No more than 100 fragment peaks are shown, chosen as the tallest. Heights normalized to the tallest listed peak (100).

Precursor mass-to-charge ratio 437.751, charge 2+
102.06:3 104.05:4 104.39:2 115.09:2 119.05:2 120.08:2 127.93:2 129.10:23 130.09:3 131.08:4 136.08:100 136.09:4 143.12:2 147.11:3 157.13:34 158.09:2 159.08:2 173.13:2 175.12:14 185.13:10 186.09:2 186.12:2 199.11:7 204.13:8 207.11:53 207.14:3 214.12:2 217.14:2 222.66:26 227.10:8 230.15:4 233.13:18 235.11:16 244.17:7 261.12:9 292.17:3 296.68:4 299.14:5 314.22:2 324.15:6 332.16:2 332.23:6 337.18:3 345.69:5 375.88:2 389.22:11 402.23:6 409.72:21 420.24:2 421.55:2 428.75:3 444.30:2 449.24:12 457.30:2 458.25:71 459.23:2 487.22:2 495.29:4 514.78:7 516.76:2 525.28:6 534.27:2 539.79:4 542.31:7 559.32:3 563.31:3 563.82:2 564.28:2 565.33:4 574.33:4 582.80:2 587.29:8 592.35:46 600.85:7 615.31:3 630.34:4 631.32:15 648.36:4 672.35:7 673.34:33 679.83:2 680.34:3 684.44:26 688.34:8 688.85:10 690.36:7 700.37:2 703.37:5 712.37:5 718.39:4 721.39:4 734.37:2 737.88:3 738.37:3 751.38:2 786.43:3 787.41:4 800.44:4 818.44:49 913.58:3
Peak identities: 175.12: y1 | 444.30: y3 | 559.32: y4 | 690.36: y5 | 345.69: y5^2+ | 402.23: y6^2+ | 185.13: b2 | 587.29: b5 | 700.37: b6 | 158.09: y1-17 | 542.31: y4-17 | 672.35: y5-18 | 673.34: y5-17 | 337.18: y5-17^2+ | 786.43: y6-17 | 157.13: a2 | 428.75: precursor-18^2+ | 104.05: M immonium
Suggested sequence: AIMDRLR
Conf.: 99%
Mods: none; Elemental formula: C36H67N13O10S; Matched intensity: 17%; Bonds covered: 6 of 6; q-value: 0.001; Measured neutral mass: 873.487 Da; Order taken from the database: none

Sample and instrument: Species of origin: Akkermansia muciniphila ATCC BAA-835. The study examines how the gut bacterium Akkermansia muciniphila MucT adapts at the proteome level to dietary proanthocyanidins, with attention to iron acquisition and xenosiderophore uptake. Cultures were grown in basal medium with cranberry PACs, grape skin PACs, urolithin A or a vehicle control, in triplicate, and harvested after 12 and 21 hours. The sample: strain: MucT (ATCC BAA-835); material: cells; medium: basal medium; treatment: vehicle control; time: 21 h. Peptides were produced with trypsin as the protease. The instrument was Orbitrap Exploris 480, and the fragmentation method was HCD.